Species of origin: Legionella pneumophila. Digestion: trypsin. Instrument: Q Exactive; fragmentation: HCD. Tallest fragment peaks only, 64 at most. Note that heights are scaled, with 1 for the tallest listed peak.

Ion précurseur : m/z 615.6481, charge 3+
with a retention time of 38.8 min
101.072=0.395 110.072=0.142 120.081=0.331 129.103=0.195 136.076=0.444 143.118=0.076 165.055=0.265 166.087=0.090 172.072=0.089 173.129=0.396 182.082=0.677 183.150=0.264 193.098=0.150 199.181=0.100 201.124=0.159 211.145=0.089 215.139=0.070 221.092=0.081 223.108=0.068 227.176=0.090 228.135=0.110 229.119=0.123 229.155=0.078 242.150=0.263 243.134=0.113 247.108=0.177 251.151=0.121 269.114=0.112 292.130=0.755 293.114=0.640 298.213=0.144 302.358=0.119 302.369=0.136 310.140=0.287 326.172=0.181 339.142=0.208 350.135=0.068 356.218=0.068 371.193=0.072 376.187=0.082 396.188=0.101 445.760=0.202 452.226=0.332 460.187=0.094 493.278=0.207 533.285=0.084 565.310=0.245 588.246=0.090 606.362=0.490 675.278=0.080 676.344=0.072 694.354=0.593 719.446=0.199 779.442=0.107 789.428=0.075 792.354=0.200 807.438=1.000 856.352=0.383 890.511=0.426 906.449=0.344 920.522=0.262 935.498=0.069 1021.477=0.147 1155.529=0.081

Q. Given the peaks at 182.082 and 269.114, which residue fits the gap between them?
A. Between the peaks lies a gap of 87.032, matching serine (S), for which the residue mass is 87.032.

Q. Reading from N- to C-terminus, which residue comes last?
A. Y (tyrosine).

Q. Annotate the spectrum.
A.
182.08	y1
269.11	y2
856.35	y8
251.15	b2
493.28	b4
606.36	b5
719.45	b6
890.51	b8
445.76	b8^2
792.35	y8-CH4SO
356.22	internal IEL
460.19	internal PGSAM[+15.9949]
588.25	internal PGSAM[+15.9949]Q
101.07	imm Q
110.07	imm H
136.08	imm Y

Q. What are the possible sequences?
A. HIELLLNGVPGSAM[+15.9949]QSY
Est. probability: 0.98
Runners-up: none close